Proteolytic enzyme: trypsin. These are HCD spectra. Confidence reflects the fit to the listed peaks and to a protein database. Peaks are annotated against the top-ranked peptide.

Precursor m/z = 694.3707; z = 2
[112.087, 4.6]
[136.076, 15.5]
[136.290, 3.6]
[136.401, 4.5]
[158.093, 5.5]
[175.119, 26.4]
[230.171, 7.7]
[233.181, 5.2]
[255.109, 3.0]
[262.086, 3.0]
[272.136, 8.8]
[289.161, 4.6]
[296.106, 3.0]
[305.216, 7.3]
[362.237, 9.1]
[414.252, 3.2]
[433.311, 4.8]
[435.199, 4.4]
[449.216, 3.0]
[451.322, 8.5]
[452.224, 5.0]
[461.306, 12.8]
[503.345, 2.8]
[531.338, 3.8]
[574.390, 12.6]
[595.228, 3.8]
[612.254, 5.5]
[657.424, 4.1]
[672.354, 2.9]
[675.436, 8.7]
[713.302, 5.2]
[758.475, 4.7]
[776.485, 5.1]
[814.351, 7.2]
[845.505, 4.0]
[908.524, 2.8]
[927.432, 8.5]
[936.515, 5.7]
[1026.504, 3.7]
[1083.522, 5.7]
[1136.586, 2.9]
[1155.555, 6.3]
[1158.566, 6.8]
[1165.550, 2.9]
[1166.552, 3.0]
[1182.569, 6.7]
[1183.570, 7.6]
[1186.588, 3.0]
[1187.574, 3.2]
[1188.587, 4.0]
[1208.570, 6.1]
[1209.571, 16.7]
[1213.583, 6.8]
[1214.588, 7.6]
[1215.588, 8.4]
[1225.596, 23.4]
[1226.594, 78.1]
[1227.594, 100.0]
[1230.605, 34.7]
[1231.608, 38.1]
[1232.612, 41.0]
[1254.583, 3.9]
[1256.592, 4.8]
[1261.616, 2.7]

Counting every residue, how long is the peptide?
A total of 9 residues.

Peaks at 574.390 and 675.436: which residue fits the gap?
For a gap of 101.046, the match is threonine (T), with residue mass 101.048.

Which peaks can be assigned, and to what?
y(1) (175.119); y(2) (289.161); y(3) (452.224); y(4) (612.254); y(5) (713.302); y(6) (814.351); y(7) (927.432); y(8) (1026.504); b(1) (362.237); b(2) (461.306); b(3) (574.390); b(4) (675.436); b(5) (776.485); b(6) (936.515); y(1)-NH3 (158.093); y(2)-NH3 (272.136); y(3)-NH3 (435.199); y(4)-NH3 (595.228); b(4)-H2O (657.424); b(5)-H2O (758.475); a(2) (433.311); a(6) (908.524); imm(R-NH3) (112.087); imm(Y) (136.076); intact tag (305.216)

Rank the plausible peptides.
[+304.2071]-GVLTTC[+57.0215]YNR (very strong)